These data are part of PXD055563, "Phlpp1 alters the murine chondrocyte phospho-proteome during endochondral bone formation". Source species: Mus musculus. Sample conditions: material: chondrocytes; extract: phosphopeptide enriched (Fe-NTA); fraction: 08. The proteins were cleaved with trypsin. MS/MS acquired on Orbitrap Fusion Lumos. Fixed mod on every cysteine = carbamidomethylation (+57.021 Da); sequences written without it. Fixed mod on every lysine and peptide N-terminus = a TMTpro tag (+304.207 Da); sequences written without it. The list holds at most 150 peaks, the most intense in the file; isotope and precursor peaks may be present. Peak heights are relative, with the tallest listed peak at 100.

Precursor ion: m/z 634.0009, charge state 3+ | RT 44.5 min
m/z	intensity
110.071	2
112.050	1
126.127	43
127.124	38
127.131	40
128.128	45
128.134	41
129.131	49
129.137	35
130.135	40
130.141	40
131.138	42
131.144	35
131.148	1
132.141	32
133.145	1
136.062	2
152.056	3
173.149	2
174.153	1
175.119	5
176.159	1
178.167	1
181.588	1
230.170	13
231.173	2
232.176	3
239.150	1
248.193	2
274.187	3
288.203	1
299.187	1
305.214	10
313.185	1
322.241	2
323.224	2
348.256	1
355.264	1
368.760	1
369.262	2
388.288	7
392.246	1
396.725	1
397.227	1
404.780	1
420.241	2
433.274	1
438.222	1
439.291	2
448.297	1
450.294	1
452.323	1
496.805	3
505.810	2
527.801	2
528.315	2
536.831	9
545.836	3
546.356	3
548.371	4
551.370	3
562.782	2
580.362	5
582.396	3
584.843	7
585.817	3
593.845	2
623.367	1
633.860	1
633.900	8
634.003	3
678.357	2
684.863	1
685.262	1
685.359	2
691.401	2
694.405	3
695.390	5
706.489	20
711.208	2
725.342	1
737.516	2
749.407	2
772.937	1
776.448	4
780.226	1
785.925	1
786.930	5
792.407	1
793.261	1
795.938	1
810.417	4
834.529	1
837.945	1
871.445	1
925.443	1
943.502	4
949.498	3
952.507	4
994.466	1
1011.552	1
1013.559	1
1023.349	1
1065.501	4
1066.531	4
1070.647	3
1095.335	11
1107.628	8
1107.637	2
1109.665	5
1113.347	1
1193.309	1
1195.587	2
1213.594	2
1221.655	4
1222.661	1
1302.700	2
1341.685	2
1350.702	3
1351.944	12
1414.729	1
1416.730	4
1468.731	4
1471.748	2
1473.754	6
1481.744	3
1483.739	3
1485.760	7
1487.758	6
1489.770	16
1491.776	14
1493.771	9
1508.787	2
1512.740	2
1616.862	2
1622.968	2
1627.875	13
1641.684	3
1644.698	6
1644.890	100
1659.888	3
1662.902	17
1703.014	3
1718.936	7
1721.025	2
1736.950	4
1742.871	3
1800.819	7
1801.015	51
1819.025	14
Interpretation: KAS(+79.97)DDDEK
Est. probability: 90%
Mods: phosphorylation on S3
Matched intensity: 49%
Cleavages seen: 7 of 7
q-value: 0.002
Peak assignments: reporter = 129.131, reporter = 128.128, reporter = 126.127, reporter = 131.138, reporter = 128.134, reporter = 130.141, reporter = 130.135, reporter = 127.131, reporter = 127.124, reporter = 131.144, reporter = 129.137, reporter = 132.141, tag ion = 305.214, b5-H3PO4 = 1107.628, y2 = 580.362, y3 = 695.390, y4 = 810.417, y7-H3PO4 = 1065.501, precursor+++ = 634.003, b4-H3PO4++ = 496.805, b1++ = 369.262, b3-H3PO4++ = 439.291, y3-NH3 = 678.357, b1 = 737.516, y6-H3PO4 = 994.466, b2++ = 404.780, y4-H2O = 792.407, y5 = 925.443, reporter = 131.148, reporter = 133.145, b7++ = 725.342